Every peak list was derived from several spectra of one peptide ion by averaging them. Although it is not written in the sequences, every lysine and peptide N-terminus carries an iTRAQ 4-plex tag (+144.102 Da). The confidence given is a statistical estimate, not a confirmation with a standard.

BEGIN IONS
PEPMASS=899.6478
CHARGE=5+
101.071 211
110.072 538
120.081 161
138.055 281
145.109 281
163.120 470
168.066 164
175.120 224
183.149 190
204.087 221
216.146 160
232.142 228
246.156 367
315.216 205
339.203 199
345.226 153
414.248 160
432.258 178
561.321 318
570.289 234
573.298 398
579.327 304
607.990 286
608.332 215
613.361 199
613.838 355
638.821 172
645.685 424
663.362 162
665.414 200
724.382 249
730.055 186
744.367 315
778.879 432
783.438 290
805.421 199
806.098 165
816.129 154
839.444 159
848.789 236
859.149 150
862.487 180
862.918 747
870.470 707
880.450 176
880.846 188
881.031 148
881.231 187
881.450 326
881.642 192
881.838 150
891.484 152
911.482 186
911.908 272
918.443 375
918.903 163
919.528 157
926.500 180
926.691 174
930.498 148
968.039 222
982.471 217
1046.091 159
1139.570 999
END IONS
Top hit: SISFPEVPRS[Phospho]PKQIPSSPLQQPAS[Phospho]PNHPGDSPLPTEAR
Estimated confidence: 0.75
Other candidates: SISFPEVPRS[Phospho]PKQIPSS[Phospho]PLQQPASPNHPGDSPLPTEAR (prob. 0.15)
Same sequence; the site is what is uncertain.
Fragment annotation for the first candidate: 101.071 = imm Q; 110.072 = imm H; 120.081 = imm F; 145.109 = whole tag; 175.120 = y1; 232.142 = b1; 246.156 = y2; 339.203 = int. QIP; 345.226 = b2; 414.248 = b3-H2O; 432.258 = b3; 561.321 = b4-H2O; 570.289 = y11^2+; 573.298 = y5; 579.327 = b4; 607.990 = b13^3+; 608.332 = b13^3+ iso1; 613.838 = b10-H3PO4^2+; 638.821 = y12^2+; 645.685 = b14^3+; 744.367 = y14^2+; 778.879 = y15-H3PO4^2+; 783.438 = y7; 805.421 = b6; 806.098 = b19^3+; 848.789 = b20^3+; 862.487 = b13-H3PO4^2+; 862.918 = y17-H3PO4^2+; 870.470 = y8; 911.482 = b13^2+; 911.908 = y17^2+; 1139.570 = y11

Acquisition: The sample comes from Mus musculus. MS/MS fragmentation: HCD.